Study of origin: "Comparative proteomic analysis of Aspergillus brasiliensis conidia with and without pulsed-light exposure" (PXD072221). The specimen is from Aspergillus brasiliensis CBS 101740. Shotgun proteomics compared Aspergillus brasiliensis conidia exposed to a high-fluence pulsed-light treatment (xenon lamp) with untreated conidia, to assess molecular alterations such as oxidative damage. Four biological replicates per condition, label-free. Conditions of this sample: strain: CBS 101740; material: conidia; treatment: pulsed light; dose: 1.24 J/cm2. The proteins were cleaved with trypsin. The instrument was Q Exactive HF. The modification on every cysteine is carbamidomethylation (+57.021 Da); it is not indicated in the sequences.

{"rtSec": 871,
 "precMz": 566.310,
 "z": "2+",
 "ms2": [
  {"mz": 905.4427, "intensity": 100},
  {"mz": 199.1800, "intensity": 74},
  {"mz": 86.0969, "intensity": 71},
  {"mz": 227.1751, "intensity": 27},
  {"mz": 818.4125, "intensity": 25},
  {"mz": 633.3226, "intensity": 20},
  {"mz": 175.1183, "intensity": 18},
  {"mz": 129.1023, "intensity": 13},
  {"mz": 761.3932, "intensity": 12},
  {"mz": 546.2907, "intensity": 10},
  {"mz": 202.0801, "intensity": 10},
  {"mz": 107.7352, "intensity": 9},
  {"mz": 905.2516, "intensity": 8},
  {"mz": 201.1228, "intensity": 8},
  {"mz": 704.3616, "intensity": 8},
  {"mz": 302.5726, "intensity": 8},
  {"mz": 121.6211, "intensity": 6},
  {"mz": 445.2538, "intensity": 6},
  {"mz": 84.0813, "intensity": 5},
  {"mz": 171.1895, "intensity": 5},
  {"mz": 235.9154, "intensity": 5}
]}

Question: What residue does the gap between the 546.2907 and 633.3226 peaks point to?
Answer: The interval measures 87.0319 and matches serine (S), residue mass 87.0320.

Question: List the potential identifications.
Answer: LLSGGASTAAQR
Match confidence: 99%

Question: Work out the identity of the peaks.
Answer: immonium L/I = 86.0969, y1 = 175.1183, a2 = 199.1800, internal LS = 201.1228, internal SGG = 202.0801, b2 = 227.1751, y4 = 445.2538, y5 = 546.2907, y6 = 633.3226, y7 = 704.3616, y8 = 761.3932, y9 = 818.4125, y10 = 905.4427

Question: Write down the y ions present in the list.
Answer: y1, y4, y5, y6, y7, y8, y9 and y10.

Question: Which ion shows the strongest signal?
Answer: Assignment for m/z 905.4427: y10, i.e. the last 10 residues (SGGASTAAQR), charge 1+.

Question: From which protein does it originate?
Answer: fumarate reductase (NADH) (ASPBRDRAFT_43079, A0A1L9UJ02), residues 336 to 347.

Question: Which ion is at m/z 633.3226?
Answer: The peak at m/z 633.3226 is assigned to y6, which represents the last 6 residues (STAAQR), charge 1+.